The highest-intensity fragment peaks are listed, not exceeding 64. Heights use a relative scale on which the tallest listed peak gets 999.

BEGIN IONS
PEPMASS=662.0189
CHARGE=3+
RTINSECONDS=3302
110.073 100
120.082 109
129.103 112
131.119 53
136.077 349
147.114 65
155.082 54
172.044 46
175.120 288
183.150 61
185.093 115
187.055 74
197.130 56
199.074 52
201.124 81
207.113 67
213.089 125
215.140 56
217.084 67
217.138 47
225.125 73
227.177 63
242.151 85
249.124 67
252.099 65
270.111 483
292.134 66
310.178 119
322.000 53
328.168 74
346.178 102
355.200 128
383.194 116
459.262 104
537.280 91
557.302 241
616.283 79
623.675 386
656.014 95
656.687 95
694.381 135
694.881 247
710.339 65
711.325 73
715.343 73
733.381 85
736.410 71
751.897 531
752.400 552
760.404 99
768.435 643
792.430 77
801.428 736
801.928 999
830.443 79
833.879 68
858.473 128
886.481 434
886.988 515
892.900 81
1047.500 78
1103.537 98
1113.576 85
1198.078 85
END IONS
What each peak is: y1+ +R (175.120), y5+ (733.381), y11++ (694.381), y12++ +D (751.897), y13++ +V (801.428), y15++ +GL (886.481), y16+++ +P (623.675), b2+ +DP (213.089), b3+ +G (270.111), b4+ +L (383.194), y13-H2O++ (792.430), b3-H2O+ (252.099), a2+ (185.093), a4+ (355.200), precursor-H2O+++ (656.014), y12++ isotope (752.400), y13++ isotope (801.928), y15++ isotope (886.988)
Peptide: DPGLVDQLVKADSEWRR, 90%
Modified residues: none
Formula: C86H138N26O28
Monoisotopic mass: 1983.0174 Da
Precursor mass error: +8.8 ppm
Intensity explained: 55%
From protein: Serine--tRNA ligase, cytoplasmic (SARS1, P49591)
Taxon: Homo sapiens
Measured neutral mass: 1983.035 Da
Order not shown by the fragments: Q7-D12, S13-R16

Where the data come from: The origin of the sample is Homo sapiens. Proteins were cut into peptides with trypsin. Frag. method: HCD.